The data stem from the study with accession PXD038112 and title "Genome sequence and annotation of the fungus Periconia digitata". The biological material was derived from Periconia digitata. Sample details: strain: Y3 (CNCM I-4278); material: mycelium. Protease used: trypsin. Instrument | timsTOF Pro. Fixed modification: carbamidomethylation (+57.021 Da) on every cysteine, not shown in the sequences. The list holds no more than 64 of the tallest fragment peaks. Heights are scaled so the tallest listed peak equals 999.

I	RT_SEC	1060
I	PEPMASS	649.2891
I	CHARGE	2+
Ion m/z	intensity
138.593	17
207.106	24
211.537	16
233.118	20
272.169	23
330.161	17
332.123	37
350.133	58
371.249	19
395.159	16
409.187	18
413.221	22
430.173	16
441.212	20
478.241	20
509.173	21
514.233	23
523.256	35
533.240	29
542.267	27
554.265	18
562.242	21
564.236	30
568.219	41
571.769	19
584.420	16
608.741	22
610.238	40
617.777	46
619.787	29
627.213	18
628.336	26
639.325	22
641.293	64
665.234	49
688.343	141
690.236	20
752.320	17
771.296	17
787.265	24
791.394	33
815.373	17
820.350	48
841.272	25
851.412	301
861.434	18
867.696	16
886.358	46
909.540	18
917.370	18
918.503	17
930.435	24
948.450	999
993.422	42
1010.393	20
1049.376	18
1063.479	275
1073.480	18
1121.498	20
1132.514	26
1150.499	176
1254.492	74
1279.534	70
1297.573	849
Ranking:
#1 FSDPYFEQHK | near certain
Modifications: none
Formula: C61H80N14O18
Monoisotopic mass: 1296.5775 Da
Mass error: -10.7 ppm
Bonds covered: 6 of 9
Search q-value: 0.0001
Protein match: methionine--tRNA ligase (PDIGIT_LOCUS11859, A0A9W4UMK2)
Residues: 427-436
Species: Periconia digitata
Observed mass: 1296.564 Da
Residues the ladder does not order: F6-E7, Q8-K10
Annotated peaks: {"y(7)": 948.450, "precursor": 1297.573, "y(6)": 851.412, "y(8)": 1063.479, "y(9)": 1150.499, "y(5)": 688.343, "b(3)": 350.133, "b(7)": 886.358, "b(3)-H2O": 332.123, "y(4)-H2O": 523.256, "y(9)-H2O": 1132.514, "y(7)-H2O": 930.435}